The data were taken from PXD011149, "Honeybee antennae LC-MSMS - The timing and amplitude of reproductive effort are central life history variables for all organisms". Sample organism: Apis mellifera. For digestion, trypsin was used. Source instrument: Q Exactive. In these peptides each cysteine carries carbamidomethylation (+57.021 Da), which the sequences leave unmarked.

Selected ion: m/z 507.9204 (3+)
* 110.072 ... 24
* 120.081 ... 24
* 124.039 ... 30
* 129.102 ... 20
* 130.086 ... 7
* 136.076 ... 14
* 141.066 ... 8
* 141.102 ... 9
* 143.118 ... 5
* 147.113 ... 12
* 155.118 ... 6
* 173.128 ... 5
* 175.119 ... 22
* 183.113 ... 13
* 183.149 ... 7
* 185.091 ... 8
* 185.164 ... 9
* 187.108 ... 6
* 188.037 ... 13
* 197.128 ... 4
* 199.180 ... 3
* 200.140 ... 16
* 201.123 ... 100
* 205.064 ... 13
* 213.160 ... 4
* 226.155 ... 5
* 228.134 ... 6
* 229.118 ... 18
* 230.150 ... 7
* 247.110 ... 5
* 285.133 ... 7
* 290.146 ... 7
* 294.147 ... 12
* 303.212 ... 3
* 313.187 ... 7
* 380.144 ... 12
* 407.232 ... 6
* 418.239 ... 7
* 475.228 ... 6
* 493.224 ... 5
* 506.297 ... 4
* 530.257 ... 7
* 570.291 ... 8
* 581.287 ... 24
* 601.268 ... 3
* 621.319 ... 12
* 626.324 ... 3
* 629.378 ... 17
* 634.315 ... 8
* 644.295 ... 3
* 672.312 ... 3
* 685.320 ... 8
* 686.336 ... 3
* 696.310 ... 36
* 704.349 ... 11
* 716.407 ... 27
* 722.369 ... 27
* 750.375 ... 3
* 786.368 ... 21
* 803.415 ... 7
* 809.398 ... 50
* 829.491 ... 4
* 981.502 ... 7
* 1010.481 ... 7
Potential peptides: {"NIFHGTFATDDRK": "99%"}
PTMs: none
Error: +1.4 ppm
Matched intensity: 19%
Bonds covered: 7 of 12
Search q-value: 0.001
Taxon: Apis mellifera
Interpreted peaks: 110.072 (immonium H), 120.081 (immonium F), 129.102 (y1-H2O), 130.086 (y1-NH3), 147.113 (y1), 200.140 (a2), 228.134 (b2), 303.212 (y2), 418.239 (y3), 601.268 (b11-H2O++), 634.315 (y5), 704.349 (y12++), 1010.481 (y9)